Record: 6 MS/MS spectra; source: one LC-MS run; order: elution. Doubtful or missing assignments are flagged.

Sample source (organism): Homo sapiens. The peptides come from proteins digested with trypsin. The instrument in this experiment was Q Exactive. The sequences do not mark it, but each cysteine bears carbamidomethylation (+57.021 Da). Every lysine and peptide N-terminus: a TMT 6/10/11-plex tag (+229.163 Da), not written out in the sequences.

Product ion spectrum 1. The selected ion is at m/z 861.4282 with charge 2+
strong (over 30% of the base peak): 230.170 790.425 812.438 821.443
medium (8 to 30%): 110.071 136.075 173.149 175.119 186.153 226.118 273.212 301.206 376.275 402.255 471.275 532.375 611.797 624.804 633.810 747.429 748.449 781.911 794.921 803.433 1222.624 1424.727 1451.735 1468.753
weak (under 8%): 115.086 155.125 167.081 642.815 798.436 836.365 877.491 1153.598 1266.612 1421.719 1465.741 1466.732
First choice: ATS(ph)FEESERK
Match confidence: very high
Other possibilities: n/a
Peak annotations: 376.275 -> y1, 532.375 -> y2, 748.449 -> y4, 877.491 -> y5, 1153.598 -> y7, 301.206 -> b1, 402.255 -> b2, 1222.624 -> y8-98, 471.275 -> b3-98, 624.804 -> b9-98^2+, 273.212 -> a1, 812.438 -> precursor-98^2+, 230.170 -> cleaved tag

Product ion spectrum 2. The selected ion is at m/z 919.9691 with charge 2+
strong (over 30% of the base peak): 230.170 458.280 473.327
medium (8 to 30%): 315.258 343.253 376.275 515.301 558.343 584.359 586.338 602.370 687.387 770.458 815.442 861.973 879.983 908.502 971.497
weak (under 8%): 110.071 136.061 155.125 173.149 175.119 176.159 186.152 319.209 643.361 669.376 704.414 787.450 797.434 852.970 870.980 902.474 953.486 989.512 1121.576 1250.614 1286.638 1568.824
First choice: IDGATQSS(ph)PAEPK
Match confidence: very high
Other possibilities: n/a
Peak annotations: 376.275 -> y1, 473.327 -> y2, 602.370 -> y3, 770.458 -> y5, 343.253 -> b1, 458.280 -> b2, 515.301 -> b3, 586.338 -> b4, 687.387 -> b5, 815.442 -> b6, 902.474 -> b7, 584.359 -> y3-18, 669.376 -> b5-18, 797.434 -> b6-18, 971.497 -> b8-98, 315.258 -> a1, 558.343 -> a4, 787.450 -> a6, 870.980 -> precursor-98^2+, 230.170 -> cleaved tag

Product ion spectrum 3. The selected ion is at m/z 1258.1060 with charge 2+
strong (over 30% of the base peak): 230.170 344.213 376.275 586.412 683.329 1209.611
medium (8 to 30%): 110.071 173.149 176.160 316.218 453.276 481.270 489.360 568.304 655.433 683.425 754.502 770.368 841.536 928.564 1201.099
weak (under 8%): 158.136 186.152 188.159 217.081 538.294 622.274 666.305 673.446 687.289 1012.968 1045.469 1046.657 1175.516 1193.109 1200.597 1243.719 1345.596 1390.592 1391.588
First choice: NHSDSSTSESEVSSVS(ph)PLK
Match confidence: high
Other possibilities: NHSDSSTSESEVSS(ph)VSPLK (very low)
Positional isomers that this scan does not fully resolve.
Peak annotations, taking the likeliest candidate: 376.275 -> y1, 489.360 -> y2, 586.412 -> y3, 344.213 -> b1, 481.270 -> b2, 568.304 -> b3, 683.329 -> b4, 770.368 -> b5, 1045.469 -> b8, 1390.592 -> b11, 655.433 -> y4-98, 754.502 -> y5-98, 841.536 -> y6-98, 928.564 -> y7-98, 1243.719 -> y10-98, 666.305 -> b4-17, 622.274 -> b10-18^2+, 687.289 -> b11-17^2+, 316.218 -> a1, 453.276 -> a2, 217.081 -> int(SE), 110.071 -> immonium H, 230.170 -> cleaved tag, 1391.588 -> b11 iso1

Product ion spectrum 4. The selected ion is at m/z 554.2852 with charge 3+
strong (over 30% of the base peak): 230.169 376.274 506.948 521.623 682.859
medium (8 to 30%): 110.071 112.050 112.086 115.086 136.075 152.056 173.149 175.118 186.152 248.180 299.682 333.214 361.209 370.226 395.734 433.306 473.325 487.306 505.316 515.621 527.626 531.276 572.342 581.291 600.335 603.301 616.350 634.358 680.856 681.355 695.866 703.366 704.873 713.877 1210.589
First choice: MTS(ph)IEREEK
Match confidence: low
Other possibilities: MT(ph)SIEREEK (low)
Positional isomers that this scan does not fully resolve.
Peak annotations, taking the likeliest candidate: 376.274 -> y1, 505.316 -> y2, 634.358 -> y3, 395.734 -> y4^2+, 361.209 -> b1, 487.306 -> y2-18, 616.350 -> y3-18, 531.276 -> b3-98, 333.214 -> a1, 521.623 -> precursor-98^3+, 112.086 -> immonium R-17, 230.169 -> cleaved tag

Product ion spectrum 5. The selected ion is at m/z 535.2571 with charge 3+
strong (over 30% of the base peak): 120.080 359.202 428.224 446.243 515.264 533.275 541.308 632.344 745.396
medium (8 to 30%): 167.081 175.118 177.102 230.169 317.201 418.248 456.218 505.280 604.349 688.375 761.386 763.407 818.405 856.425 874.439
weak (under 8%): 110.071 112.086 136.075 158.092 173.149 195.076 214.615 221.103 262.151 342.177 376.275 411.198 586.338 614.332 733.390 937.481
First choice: SESVEGFLS(ph)PSR
Match confidence: very high
Other possibilities: n/a
Peak annotations: 175.118 -> y1, 262.151 -> y2, 359.202 -> y3, 317.201 -> b1, 446.243 -> b2, 533.275 -> b3, 632.344 -> b4, 761.386 -> b5, 818.405 -> b6, 158.092 -> y1-17, 342.177 -> y3-17, 428.224 -> y4-98, 214.615 -> y4-98^2+, 541.308 -> y5-98, 688.375 -> y6-98, 745.396 -> y7-98, 874.439 -> y8-98, 515.264 -> b3-18, 614.332 -> b4-18, 418.248 -> a2, 505.280 -> a3, 604.349 -> a4, 733.390 -> a5, 112.086 -> immonium R-17, 120.080 -> immonium F, 230.169 -> cleaved tag

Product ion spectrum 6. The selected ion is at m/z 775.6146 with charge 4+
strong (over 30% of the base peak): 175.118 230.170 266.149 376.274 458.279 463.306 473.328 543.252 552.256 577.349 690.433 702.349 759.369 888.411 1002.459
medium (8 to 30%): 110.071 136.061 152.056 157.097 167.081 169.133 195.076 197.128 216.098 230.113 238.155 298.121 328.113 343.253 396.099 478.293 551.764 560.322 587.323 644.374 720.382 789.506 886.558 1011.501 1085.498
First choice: IDEDGENTQIEDTEPMS(ph)PVLNSK
Match confidence: high
Other possibilities: n/a
Peak annotations: 376.274 -> y1, 463.306 -> y2, 577.349 -> y3, 690.433 -> y4, 789.506 -> y5, 886.558 -> y6, 343.253 -> b1, 458.279 -> b2, 587.323 -> b3, 702.349 -> b4, 759.369 -> b5, 888.411 -> b6, 1002.459 -> b7, 560.322 -> y3-17, 478.293 -> y7-98^2+, 1085.498 -> b8-18, 169.133 -> int(PV-28), 197.128 -> int(PV), 216.098 -> int(NT), 230.113 -> int(TQ), 396.099 -> int(PMS(ph)), 230.170 -> cleaved tag